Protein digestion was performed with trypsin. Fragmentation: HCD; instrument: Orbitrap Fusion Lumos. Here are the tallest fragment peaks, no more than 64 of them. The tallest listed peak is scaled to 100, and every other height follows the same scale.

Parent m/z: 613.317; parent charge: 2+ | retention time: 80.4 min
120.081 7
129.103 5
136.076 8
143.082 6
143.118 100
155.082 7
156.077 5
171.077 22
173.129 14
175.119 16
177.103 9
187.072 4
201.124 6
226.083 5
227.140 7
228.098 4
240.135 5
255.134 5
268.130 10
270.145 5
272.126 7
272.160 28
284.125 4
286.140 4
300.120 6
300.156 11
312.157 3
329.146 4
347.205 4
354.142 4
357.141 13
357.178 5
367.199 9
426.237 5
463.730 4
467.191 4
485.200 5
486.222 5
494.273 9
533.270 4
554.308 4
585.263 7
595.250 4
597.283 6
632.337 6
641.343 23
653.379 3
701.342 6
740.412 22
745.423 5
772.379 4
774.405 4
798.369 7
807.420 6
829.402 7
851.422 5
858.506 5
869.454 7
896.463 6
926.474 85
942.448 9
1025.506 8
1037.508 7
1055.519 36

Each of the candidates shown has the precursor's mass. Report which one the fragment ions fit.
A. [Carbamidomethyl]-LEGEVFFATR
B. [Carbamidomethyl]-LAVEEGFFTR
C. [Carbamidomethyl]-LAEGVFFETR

The answer is [Carbamidomethyl]-LEGEVFFATR, option A. The counts of b and y ions that match are 11 for A, 2 for B and 2 for C.

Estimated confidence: fairly confident
Fragment annotation: imm F 120.081; a1 143.118; y1 175.119; internal EG 187.072; internal GEV-H2O 268.130; a2 272.160; internal GEV 286.140; b2 300.156; y3 347.205; b3 357.178; b4 486.222; y4 494.273; y5 641.343; y6 740.412; y7 869.454; y8 926.474; y9-H2O 1037.508; y9 1055.519